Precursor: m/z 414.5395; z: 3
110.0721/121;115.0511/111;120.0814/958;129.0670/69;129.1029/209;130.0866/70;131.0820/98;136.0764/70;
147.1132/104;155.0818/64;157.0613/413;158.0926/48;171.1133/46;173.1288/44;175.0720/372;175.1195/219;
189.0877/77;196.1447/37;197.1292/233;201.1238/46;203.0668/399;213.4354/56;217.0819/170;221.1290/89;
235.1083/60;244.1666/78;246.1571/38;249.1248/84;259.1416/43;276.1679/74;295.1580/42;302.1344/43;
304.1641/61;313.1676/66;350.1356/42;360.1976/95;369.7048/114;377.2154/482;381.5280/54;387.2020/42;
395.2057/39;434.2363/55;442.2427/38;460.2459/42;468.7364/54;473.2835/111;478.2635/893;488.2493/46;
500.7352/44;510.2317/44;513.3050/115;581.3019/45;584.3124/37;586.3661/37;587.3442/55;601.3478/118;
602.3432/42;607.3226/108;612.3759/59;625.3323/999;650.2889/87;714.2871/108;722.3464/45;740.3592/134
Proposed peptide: QIDM[Oxidation]HQLNAR - 90%
Calculated monoisotopic mass: 1240.5983 Da; Precursor mass error: -1.3 ppm; Share of listed intensity explained: 11%; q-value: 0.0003; Protein: Zinc transporter 1a isoform X1 (slc30a1a, A0A8M2B789); Organism: Danio rerio; Measured neutral mass: 1240.597 Da
Labelled peaks:
175.1195	y1
246.1571	y2
360.1976	y3
473.2835	y4
601.3478	y5
369.7048	y6^2
500.7352	y8^2
158.0926	y1-NH3
584.3124	y5-NH3
468.7364	y8-CH4SO^2
110.0721	immonium H
Probable co-eluting peptide: SDFTTTR (2+, m/z 414.20): b2 203.0668, y2 276.1679, b3 350.1356, y3 377.2154, y4 478.2635, y5 625.3323, y6 740.3592

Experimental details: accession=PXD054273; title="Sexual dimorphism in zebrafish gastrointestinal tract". Species of origin: Danio rerio. Recorded for this sample: material: gastrointestinal tract. The proteins had been digested by trypsin. Instrument and fragmentation method: Q Exactive HF, HCD.